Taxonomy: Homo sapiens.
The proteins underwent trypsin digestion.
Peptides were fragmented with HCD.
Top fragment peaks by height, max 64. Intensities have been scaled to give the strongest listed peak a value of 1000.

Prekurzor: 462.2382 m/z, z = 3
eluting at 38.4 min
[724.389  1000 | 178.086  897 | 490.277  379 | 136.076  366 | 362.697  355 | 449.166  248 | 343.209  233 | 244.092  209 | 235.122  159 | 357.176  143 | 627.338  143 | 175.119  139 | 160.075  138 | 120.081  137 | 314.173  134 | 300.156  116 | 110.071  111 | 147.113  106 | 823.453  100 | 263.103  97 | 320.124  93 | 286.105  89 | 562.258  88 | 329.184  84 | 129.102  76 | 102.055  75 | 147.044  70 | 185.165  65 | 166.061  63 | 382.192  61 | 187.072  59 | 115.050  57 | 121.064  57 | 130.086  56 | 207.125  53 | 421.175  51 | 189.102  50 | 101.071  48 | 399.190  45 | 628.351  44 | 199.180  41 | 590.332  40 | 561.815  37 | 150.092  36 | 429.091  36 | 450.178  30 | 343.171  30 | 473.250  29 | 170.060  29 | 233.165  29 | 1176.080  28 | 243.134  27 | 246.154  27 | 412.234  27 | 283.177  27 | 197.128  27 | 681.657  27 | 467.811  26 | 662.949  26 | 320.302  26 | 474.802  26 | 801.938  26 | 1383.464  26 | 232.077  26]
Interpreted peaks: y1 = 175.119 | y2 = 246.154 | y3 = 343.209 | y4 = 490.277 | y5 = 627.338 | y5^2+ = 314.173 | y6 = 724.389 | y6^2+ = 362.697 | y7 = 823.453 | y7^2+ = 412.234 | b2 = 263.103 | b3 = 320.124 | b4 = 449.166 | b5 = 562.258 | y4-NH3 = 473.250 | a1 = 178.086 | internal GG = 115.050 | internal GE = 187.072 | internal VP = 197.128 | internal EL = 243.134 | internal GGE = 244.092 | internal GEL = 300.156 | internal GGEL = 357.176 | imm E = 102.055 | imm H = 110.071 | imm F = 120.081 | imm Y = 136.076
Shortlist:
#1 [Acetyl]-YGGELVPHFPAR 99%
Modified residues: acetylation on the N-terminus
Theoretical neutral mass: 1383.6935 Da
Precursor mass error: -0.6 ppm
Cleavages seen: 10 of 11
Species: Homo sapiens
Neutral mass: 1383.693 Da
Residues whose order the peaks leave open: Y1-G2